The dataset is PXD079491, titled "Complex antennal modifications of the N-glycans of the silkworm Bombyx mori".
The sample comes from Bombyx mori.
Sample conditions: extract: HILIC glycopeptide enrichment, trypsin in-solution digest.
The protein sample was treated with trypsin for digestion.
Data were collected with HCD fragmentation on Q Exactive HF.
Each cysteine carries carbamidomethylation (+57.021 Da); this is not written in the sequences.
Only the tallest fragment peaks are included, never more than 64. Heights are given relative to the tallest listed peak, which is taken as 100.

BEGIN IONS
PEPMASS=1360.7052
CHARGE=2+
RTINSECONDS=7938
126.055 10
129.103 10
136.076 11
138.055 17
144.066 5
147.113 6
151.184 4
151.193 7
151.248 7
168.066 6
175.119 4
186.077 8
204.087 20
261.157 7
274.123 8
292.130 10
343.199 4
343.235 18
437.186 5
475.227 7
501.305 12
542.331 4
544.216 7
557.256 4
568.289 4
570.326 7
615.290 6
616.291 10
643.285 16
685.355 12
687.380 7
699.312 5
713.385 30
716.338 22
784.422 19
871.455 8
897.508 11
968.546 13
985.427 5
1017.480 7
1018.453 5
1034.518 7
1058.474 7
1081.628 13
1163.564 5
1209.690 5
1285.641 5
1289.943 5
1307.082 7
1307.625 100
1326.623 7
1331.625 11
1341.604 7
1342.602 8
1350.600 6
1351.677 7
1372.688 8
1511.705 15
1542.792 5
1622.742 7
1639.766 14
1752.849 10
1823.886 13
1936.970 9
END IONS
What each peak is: 129.103 y(1)-18, 136.076 immonium Y, 147.113 y(1), 292.130 internal-QY, 343.199 b(3), 343.235 y(3), 501.305 y(5), 542.331 a(5), 570.326 b(5), 685.355 b(6), 713.385 y(7), 784.422 b(7), 871.455 y(9), 897.508 b(8), 968.546 b(9), 1034.518 y(10), 1081.628 b(10), 1163.564 y(11), 1209.690 b(11), 1326.623 y(12), 1511.705 y(14), 1622.742 y(15)-17, 1639.766 y(15), 1752.849 y(16), 1823.886 y(17), 1936.970 b(17)
Call: KVDNIDVLAIQGQYEYSAPDGTPVK (very strong, 99%)
PTMs: none | Formula: C121H190N30O41 | Intensity explained: 42% | Backbone bonds with an ion: 17 of 24 | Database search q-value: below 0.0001 | Species: Bombyx mori | Neutral mass: 2719.396 Da